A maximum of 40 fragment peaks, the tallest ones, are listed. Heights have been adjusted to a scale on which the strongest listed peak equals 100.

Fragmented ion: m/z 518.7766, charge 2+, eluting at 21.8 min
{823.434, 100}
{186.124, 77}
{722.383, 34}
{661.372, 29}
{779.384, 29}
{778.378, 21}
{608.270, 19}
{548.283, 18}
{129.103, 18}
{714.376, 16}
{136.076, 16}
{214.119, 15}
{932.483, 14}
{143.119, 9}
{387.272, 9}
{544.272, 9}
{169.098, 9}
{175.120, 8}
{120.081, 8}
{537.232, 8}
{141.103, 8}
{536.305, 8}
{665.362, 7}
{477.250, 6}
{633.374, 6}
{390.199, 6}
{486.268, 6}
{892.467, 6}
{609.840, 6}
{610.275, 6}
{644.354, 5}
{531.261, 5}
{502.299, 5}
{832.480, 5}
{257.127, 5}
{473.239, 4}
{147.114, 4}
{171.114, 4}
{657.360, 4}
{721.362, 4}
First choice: NVTGYDLVR
ID confidence: confident
Share of listed intensity explained: 47%; Cleavages seen: 6 of 8; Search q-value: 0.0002; From protein: Glycolate oxidase (SAMN02745219_02946, A0A1M6KQQ4); Precursor neutral mass: 1035.539 Da; Order taken from the database: N1-V2, L7-V8
Peaks accounted for: 136.08 imm Y, 175.12 y1, 186.12 a2, 214.12 b2, 387.27 y3, 502.30 y4, 665.36 y5, 722.38 y6, 823.43 y7
Probable second peptide in the scan: KYNAAIIGLAM(ox)NEK, 3+, precursor 517.95. Ions: 147.11 y1, 390.20 y3, 477.25 b4, 537.23 y4, 548.28 b5, 608.27 y5, 661.37 b6, 721.36 y6, 778.38 y7

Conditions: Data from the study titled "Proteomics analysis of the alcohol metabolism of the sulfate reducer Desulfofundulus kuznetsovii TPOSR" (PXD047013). Material from Desulfofundulus sp. TPOSR was analysed. The sample: strain: TPOSR (DSM 110707); genome: GCF_011393055.1; material: cells; treatment: lactate (20 mM) as electron donor; time: mid-exponential phase. Enzyme used for proteolysis: trypsin. Peptides were fragmented with HCD and the spectra were recorded on Orbitrap Exploris 480.